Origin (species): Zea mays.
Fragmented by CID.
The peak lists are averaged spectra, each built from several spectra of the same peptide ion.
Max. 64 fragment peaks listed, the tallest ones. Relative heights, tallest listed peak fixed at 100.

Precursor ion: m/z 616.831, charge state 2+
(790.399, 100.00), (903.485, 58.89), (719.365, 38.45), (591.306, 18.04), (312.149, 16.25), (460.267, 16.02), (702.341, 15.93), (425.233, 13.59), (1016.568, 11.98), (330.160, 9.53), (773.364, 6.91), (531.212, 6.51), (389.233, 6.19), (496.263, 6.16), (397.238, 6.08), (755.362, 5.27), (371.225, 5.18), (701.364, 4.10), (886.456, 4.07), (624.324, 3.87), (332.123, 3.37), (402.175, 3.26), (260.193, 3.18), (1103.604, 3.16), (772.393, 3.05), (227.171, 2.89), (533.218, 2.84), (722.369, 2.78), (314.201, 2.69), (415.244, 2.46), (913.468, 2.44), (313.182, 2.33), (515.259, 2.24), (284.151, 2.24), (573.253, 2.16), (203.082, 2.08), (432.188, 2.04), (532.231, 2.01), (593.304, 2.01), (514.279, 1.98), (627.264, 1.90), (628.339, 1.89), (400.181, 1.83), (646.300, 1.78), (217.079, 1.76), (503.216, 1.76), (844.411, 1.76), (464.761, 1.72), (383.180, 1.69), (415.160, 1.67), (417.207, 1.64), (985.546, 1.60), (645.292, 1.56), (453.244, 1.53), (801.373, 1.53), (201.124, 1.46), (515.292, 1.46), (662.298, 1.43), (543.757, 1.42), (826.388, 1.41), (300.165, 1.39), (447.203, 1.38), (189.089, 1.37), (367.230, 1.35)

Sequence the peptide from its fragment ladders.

Charge 2+ and m/z 616.831 put the neutral mass of the precursor at 1231.647 Da.

y series, read from the C-terminus, beginning at water plus a proton (19.018):
y2 260.193: +241.175 = a gap consistent with K + L/I
y3 389.233: +129.040 = E
y4 460.267: +71.034 = A
y5 591.306: +131.039 = M
y6 719.365: +128.059 = Q
y7 790.399: +71.034 = A
y8 903.485: +113.086 = L/I
y9 1016.568: +113.083 = L/I
y10 1103.604: +87.036 = S
Remaining mass between the last y ion and MH+: 129.05 = E

b series, read from the N-terminus, beginning at a proton (1.007):
b2 217.079: +216.072 = a gap consistent with D + T, or E + S
b3 330.160: +113.081 = L/I
b5 514.279: +184.119 = a gap consistent with A + L/I
b 844.411: +330.132 = a gap that this step does not resolve
Delta (MH+ - H2O - last b): 370.23 = a gap that this step does not resolve

Partial sequence: ESLLAQMAE[gap 241.175]. Mass does not tell L from I, so L stands for either.

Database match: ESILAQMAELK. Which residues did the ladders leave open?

LK weighs 241.179, for the gap of 241.175.
Calculated mass 1231.648 Da; observed 1231.647 Da.

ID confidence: 0.99
Fragment matches: {"y2": 260.193, "y3": 389.233, "y4": 460.267, "y5": 591.306, "y6": 719.365, "y7": 790.399, "y8": 903.485, "y9": 1016.568, "y10": 1103.604, "b2": 217.079, "b3": 330.160, "b5": 514.279, "b8": 844.411, "y3-H2O": 371.225, "y6-NH3": 702.341, "y7-H2O": 772.393, "y8-NH3": 886.456, "b3-H2O": 312.149, "b4-H2O": 425.233, "b5-H2O": 496.263, "b6-H2O": 624.324, "b7-H2O": 755.362, "SI internal": 201.124, "MA internal": 203.082, "IL internal": 227.171, "LAQ internal": 313.182, "SIL internal": 314.201, "MAE internal": 332.123, "AQMA internal": 402.175}